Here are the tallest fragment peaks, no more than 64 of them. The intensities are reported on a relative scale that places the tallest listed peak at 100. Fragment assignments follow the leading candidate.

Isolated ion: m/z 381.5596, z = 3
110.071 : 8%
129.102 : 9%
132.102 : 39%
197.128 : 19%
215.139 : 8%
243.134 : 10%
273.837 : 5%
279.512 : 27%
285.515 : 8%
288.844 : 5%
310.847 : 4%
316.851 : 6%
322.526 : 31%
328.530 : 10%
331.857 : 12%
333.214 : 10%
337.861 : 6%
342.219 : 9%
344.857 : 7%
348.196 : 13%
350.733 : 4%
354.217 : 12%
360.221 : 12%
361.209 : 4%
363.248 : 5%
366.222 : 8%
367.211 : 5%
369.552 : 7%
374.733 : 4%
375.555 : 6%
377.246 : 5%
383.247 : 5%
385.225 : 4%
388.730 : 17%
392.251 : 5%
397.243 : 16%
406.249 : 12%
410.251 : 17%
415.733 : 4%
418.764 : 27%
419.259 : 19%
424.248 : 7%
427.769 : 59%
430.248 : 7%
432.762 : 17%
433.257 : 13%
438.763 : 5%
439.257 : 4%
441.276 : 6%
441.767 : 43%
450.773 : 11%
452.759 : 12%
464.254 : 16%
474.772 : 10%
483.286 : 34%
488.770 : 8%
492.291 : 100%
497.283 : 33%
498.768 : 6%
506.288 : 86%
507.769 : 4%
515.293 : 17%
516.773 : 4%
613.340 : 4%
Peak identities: 132.102 (y(1)) | 215.139 (a(2)) | 243.134 (b(2)) | 333.214 (b(5)-H2O^2+) | 342.219 (b(5)^2+) | 375.555 (parent-H2O^3+) | 397.243 (b(6)-H2O^2+) | 406.249 (b(6)^2+) | 432.762 (b(7)-H2O^2+) | 433.257 (b(7)-NH3^2+) | 441.767 (b(7)^2+) | 450.773 (y(7)^2+) | 497.283 (b(8)-H2O^2+) | 506.288 (b(8)^2+)
Peptide candidates: {"ELRKRQAEL": "95%"}
Modifications: none
Molecular formula: C48H87N17O15
Monoisotopic mass: 1141.6568 Da
Mass error: +0.2 ppm
Intensity explained: 33%
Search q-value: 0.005
Taxon: Homo sapiens
Precursor neutral mass: 1141.657 Da
Order taken from the database: E1-L2, R3-R5

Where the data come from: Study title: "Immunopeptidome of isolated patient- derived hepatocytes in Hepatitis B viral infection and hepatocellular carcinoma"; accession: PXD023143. Biological source: Homo sapiens. Sample conditions: extract: HLA-I bound peptides (immunoprecipitation). No protease step here; the peptides were measured undigested. For these measurements the instrument was Orbitrap Fusion Lumos and fragmentation was done by HCD.